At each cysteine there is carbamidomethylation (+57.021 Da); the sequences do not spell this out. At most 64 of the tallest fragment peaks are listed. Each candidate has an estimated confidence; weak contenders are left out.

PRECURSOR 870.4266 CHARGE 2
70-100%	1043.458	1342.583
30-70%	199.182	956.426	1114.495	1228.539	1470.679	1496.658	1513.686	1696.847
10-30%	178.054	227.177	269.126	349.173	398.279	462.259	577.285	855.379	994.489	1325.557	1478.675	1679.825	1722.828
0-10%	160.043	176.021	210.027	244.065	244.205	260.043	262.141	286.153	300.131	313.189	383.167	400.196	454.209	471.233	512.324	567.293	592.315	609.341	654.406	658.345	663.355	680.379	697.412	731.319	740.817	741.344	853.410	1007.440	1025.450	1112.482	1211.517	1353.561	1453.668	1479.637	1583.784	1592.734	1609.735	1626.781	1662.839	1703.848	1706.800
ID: LIK(+43.01)NNASTDYDLSDK (confidence 0.90)
Calculated monoisotopic mass: 1738.8374 Da | Mass error: +0.7 ppm | Intensity explained: 65% | Bonds covered: 12 of 14 | Protein: Large ribosomal subunit protein uL3 (RPL3, P39023) | Protein positions: 298-312 | Measured neutral mass: 1738.839 Da | Residues whose order the peaks leave open: D9-Y10, D14-K15
Explained peaks: y2 = 262.141, y3 = 349.173, y4 = 462.259, y5 = 577.285, y7 = 855.379, y8 = 956.426, y9 = 1043.458, y10 = 1114.495, y11 = 1228.539, y12 = 1342.583, y13 = 1513.686, y14 = 1626.781, b2 = 227.177, b3 = 398.279, b4 = 512.324, y9-18 = 1025.450, y11-17 = 1211.517, y12-17 = 1325.557, y13-17 = 1496.658, y14-17 = 1609.735, b5-17 = 609.341, b6-17 = 680.379, a2 = 199.182, internal-K(+43.01)N = 286.153, internal-NNA = 300.131, internal-K(+43.01)NN = 400.196, internal-K(+43.01)NNA = 471.233

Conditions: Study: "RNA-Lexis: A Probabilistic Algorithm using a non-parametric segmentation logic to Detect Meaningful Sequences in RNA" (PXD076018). This one is from Homo sapiens. Proteins were digested with trypsin. Spectrometer: Orbitrap Exploris 480. The software merged each recognised isotope cluster into one peak at charge 1.